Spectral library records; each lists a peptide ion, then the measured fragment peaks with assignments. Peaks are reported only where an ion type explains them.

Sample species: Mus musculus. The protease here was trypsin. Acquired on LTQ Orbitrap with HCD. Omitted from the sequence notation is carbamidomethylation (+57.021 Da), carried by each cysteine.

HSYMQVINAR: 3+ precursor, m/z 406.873
110.07 100 immonium H
112.09 8 immonium R-NH3
136.08 56 immonium Y
158.09 25 y1-NH3
175.12 88 y1
186.09 8 int(NA)
225.10 60 b2
228.13 13 int(QV)
229.13 11 y2-NH3
246.16 11 y2
251.10 12 b4-H2O²⁺
343.17 22 y3-NH3
360.20 73 y3
370.15 16 b3-H2O
388.16 68 b3
473.28 89 y4
491.21 10 a4
519.20 36 b4
572.35 35 y5
647.26 19 b5
683.38 12 y6-NH3
Confidence: 0.99

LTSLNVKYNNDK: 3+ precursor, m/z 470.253
129.10 100 y1-H2O
130.09 20 y1-NH3
136.08 35 immonium Y
147.11 29 y1
187.14 38 a2
197.13 14 b2-H2O
215.14 13 b2
284.16 17 b3-H2O
315.17 17 int(SLN)
327.20 10 int(LNV)
376.18 12 y3
490.23 16 y4
497.75 15 y8²⁺
554.29 16 y9²⁺
597.81 18 y10²⁺
635.28 10 y5-H2O
636.26 10 y5-NH3
648.33 12 y11²⁺
653.29 47 y5
781.38 52 y6
880.45 20 y7
977.47 17 y8-NH3
994.49 34 y8
Confidence: 0.99

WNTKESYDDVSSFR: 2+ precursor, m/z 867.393
136.08 18 immonium Y
158.09 4 y1-NH3
159.09 45 immonium W
175.12 20 y1
212.14 12 int(TK-H2O)
216.10 6 int(NT)
230.15 21 int(TK)
284.10 32 b2-NH3
301.13 22 b2
305.16 7 y2-NH3
322.19 7 y2
385.15 5 b3-NH3
402.18 7 b3
409.22 7 y3
479.23 5 y4-NH3
496.25 21 y4
595.32 61 y5
659.31 6 b5
666.81 8 y11²⁺
710.35 46 y6
717.33 7 y12²⁺
774.35 4 y13²⁺
825.37 27 y7
988.43 33 y8
1057.46 7 y9-H2O
1075.47 90 y9
1186.50 25 y10-H2O
1204.51 100 y10
1332.60 28 y11
1415.64 5 y12-H2O
1433.65 23 y12
1547.69 6 y13
Confidence: 0.99